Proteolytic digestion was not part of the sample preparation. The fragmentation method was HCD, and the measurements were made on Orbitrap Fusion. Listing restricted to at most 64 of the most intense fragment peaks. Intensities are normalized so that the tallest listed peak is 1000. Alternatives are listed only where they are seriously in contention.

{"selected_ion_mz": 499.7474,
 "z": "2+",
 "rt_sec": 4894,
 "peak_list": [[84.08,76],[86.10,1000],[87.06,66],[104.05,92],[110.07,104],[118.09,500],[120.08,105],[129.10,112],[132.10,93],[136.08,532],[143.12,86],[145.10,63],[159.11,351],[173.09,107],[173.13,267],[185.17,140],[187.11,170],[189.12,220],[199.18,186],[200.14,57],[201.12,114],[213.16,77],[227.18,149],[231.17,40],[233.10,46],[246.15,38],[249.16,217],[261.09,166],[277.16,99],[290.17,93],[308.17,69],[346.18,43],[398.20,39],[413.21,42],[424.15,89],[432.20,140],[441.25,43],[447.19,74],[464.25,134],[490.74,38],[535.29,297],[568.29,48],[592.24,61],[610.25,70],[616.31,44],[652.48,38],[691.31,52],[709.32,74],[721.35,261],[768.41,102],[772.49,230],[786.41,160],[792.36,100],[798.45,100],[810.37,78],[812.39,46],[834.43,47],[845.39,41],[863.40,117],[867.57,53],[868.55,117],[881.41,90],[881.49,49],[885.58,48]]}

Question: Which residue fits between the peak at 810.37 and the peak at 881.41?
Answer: The gap equals 71.04 and corresponds to alanine (A), which has a residue mass of 71.04.

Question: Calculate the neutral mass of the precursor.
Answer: 997.480 Da, i.e. (m/z − 1.00728) × 2.

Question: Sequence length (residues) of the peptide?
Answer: Residue count: 9.

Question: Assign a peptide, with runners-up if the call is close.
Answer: SVMEYVTAV (confidence 0.99)

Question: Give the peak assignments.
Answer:
104.05 imm. M
118.09 y1
136.08 imm. Y
159.11 a2
187.11 b2
189.12 y2
290.17 y3
424.15 int MEY
447.19 b4
490.74 precursor-H2O^2
592.24 b5-H2O
610.25 b5
691.31 b6-H2O
709.32 b6
792.36 b7-H2O
810.37 b7
812.39 y7
863.40 b8-H2O
881.41 b8
Another precursor seems to contribute: ILLKALTNL, charge 2, m/z 499.83; its peaks: y1 132.10, b2 227.18, y2 246.15, b6 652.48, y7 772.49, b8 867.57, y8 885.58